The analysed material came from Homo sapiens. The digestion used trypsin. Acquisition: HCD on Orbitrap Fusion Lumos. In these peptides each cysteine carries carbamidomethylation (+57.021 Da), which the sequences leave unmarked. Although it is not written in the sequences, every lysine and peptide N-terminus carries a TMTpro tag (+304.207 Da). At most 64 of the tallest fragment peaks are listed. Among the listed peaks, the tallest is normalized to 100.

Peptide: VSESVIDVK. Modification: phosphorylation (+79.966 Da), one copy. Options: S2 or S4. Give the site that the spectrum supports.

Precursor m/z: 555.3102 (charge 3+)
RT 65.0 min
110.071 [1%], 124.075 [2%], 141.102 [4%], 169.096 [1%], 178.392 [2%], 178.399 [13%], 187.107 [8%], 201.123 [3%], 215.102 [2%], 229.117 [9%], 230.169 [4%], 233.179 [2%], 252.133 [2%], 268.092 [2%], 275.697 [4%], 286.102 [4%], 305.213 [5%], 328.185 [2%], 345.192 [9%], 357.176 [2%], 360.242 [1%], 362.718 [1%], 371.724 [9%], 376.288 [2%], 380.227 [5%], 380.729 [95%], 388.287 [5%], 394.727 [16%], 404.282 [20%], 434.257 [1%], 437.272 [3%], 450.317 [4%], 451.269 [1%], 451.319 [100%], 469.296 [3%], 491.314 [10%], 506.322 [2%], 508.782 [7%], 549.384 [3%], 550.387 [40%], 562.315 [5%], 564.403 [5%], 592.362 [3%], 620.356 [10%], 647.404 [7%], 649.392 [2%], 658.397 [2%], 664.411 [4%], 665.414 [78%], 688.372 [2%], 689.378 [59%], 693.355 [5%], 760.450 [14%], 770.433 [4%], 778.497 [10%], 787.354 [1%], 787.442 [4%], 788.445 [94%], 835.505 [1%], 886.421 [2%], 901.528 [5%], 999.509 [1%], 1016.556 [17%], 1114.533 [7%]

Ion(s) b2 at 491.314 and b3 at 620.356: match for S4, no match for S2. S4 bears the modification, and the peptide is VSES(+79.97)VIDVK.

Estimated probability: 0.99
Explained peaks:
187.107,internal-DV-CO
201.123,internal-ID-CO
215.102,internal-DV
229.117,internal-ID
275.697,y2 2+
305.213,whole tag
328.185,internal-VID
376.288,a1
404.282,b1
451.319,y1
491.314,b2
550.387,y2
592.362,a3
620.356,b3
647.404,y3-H2O
665.414,y3
689.378,b4-H3PO4
778.497,y4
787.354,b4
788.445,b5-H3PO4
886.421,b5
901.528,b6-H3PO4
999.509,b6
1016.556,b7-H3PO4
1114.533,b7